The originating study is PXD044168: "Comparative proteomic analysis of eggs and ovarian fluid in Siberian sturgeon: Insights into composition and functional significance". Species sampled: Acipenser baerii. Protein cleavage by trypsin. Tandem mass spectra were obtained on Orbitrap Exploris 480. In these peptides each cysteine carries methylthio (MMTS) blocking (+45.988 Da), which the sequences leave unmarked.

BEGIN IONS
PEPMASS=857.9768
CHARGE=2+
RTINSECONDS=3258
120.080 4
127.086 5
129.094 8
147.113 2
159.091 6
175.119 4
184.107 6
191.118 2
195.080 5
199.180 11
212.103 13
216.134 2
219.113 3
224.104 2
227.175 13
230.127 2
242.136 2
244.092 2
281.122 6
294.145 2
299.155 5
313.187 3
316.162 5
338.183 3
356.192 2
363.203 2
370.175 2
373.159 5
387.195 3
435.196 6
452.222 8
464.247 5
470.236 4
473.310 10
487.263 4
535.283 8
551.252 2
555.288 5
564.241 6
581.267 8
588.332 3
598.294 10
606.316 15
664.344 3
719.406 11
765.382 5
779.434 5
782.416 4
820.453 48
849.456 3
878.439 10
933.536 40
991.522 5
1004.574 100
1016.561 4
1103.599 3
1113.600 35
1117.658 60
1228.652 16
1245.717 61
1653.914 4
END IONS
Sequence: NPSK(+43.01)QIAITLAATSTR, very likely
Mods: carbamylation on K4 | Calculated mass: 1713.9373 Da | Explained intensity: 67% | Backbone bonds with an ion: 12 of 15 | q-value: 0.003 | From protein: Vitellogenin (EOD39_12989, A0A662YPP2) | Order not shown by the fragments: N1-P2, S3-K4, S14-T15
Fragment ions: y1 175.12, a2 184.11, b2 212.10, b3-H2O 281.12, QIA internal 313.19, PSK(+43.01)-H2O internal 338.18, PSK(+43.01) internal 356.19, y3 363.20, b4-H2O 452.22, y4 464.25, b4 470.24, y5 535.28, b5-NH3 581.27, b5 598.29, y6 606.32, y7 719.41, b7-NH3 765.38, b7 782.42, y8 820.45, p-NH3^2 849.46, y9 933.54, y10 1004.57, y11 1117.66, y12 1245.72